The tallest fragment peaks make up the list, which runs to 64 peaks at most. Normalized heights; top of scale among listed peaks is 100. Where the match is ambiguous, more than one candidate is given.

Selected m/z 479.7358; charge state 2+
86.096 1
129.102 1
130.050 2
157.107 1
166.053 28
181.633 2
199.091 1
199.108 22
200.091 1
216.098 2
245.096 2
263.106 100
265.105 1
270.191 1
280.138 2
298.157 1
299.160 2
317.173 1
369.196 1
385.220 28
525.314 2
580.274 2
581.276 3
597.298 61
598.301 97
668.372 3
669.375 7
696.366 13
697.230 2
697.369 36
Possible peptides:
1. RLDPDVPM(ox) - 0.99
Elemental formula: C40H67N11O14S; Calculated mass: 957.4590 Da; Precursor mass error: -2.0 ppm; Matched intensity: 61%; Bond coverage: 5 of 7; Measured neutral mass: 957.457 Da; Residues whose order the peaks leave open: R1-L2, P4-D5
Peak annotations:
86.096	imm. L/I
166.053	y1
199.108	y2-CH4SO
245.096	y2-H2O
263.106	y2
270.191	b2
385.220	b3
580.274	b5-NH3
597.298	b5
668.372	a6
696.366	b6

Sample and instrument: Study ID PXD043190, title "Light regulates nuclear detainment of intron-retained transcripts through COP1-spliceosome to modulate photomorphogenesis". Biological source: Arabidopsis thaliana. Experimental condition: genotype: DCS1 overexpression (YFP tag); treatment: immunoprecipitation bait DCS1 (YFP tag). For digestion, trypsin was used. The fragmentation method was HCD, and the measurements were made on Orbitrap Fusion.